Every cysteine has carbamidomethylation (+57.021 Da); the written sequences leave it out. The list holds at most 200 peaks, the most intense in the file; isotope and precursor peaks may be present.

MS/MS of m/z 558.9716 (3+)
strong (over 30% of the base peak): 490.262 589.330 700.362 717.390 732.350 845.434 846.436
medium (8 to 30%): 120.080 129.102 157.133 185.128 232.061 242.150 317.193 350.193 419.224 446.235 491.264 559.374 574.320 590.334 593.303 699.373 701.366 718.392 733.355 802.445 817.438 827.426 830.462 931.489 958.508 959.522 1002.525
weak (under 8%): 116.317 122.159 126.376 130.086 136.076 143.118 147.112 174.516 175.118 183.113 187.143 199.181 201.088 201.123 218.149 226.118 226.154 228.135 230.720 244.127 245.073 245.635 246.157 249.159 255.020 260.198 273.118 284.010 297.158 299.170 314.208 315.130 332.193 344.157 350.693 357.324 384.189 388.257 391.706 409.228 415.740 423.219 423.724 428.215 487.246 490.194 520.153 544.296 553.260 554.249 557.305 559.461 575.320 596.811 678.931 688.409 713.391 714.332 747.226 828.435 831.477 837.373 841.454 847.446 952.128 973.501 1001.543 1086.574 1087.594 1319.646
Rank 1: KPSSSTSGLIQVASNAK, secure, 99%
Formula: C70H123N21O26
Explained intensity: 70%
Source protein: MAX gene-associated protein (MGA, Q8IWI9)
Organism: Homo sapiens
Annotation: y1 = 147.112; y2 = 218.149; y3 = 332.193; y4 = 419.224; y5 = 490.262; y5^2 = 245.635; y6 = 589.330; y7 = 717.390; y8 = 830.462; y8^2 = 415.740; y11 = 1087.594; b2 = 226.154; b5 = 487.246; b5^2 = 244.127; b8 = 732.350; b9 = 845.434; b9^2 = 423.219; b10 = 958.508; b11 = 1086.574; y1-H2O = 129.102; y1-NH3 = 130.086; y2-NH3 = 201.123; y7-H2O = 699.373; y7-NH3 = 700.362; y7-H2O^2 = 350.193; b8-H2O = 714.332; b9-H2O = 827.426; a9 = 817.438; internal QV = 228.135; internal IQ = 242.150; internal ASN = 273.118; internal QVA = 299.170; internal ASNA = 344.157; y7-H2O^2+i = 350.693; b9^2+i = 423.724; y5+i = 491.264; y6+i = 590.334; y7-NH3+i = 701.366; y7+i = 718.392; b8+i = 733.355; b9-H2O+i = 828.435; b9+i = 846.436; b9+2i = 847.446

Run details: The specimen is from Homo sapiens. Cleavage enzyme: trypsin. Fragmented using HCD.